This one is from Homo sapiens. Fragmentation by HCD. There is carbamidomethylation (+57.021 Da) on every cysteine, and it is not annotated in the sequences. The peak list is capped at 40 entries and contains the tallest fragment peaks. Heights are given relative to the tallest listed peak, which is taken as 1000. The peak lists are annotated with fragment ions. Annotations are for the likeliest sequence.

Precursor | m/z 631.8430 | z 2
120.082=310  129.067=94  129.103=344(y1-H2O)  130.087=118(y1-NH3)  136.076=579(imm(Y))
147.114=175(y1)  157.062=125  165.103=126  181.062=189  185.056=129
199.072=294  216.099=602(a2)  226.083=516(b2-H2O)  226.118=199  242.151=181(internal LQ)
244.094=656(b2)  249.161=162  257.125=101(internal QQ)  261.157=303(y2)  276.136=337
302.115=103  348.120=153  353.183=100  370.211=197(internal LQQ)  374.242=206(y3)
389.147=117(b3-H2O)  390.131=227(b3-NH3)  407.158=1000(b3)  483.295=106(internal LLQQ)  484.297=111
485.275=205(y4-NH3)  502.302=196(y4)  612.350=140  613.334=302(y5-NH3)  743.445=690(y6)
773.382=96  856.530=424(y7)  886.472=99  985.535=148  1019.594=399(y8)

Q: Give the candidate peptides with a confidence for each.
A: NEYLLQQLNK (99%)

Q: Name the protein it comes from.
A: Leucine-rich repeat-containing protein 36 (LRRC36, Q1X8D7), residues 688 to 697.